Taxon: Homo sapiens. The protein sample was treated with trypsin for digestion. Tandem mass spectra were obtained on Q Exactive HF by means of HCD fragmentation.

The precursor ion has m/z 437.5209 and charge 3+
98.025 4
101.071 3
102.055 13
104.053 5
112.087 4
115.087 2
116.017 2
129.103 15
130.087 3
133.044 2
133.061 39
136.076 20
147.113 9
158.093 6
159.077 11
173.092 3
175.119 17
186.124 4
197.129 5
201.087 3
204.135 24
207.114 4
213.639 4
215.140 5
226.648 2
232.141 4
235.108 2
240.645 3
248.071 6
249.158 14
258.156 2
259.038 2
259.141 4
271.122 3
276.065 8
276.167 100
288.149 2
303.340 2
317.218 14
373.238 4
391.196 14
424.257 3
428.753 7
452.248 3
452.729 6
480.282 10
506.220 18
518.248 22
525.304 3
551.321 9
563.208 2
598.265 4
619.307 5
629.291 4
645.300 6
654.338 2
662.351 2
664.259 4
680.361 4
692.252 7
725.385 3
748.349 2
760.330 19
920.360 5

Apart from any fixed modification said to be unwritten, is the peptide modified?
Yes. To be listed: carbamidomethylation on C2.

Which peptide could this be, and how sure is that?
DC[Carbamidomethyl]MRELDDTR [99%]

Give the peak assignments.
  102.055 imm E
  104.053 imm M
  112.087 imm R-NH3
  133.044 imm C(cam)
  158.093 y1-NH3
  175.119 y1
  248.071 a2
  258.156 y2-H2O
  259.141 y2-NH3
  276.065 b2
  276.167 y2
  288.149 int(MR)
  391.196 y3
  452.729 y7++
  506.220 y4
  518.248 y8++
  563.208 b4
  598.265 y9++
  619.307 y5
  664.259 a5
  692.252 b5
  748.349 y6
  920.360 b7

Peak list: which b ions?
b2, b4, b5 and b7.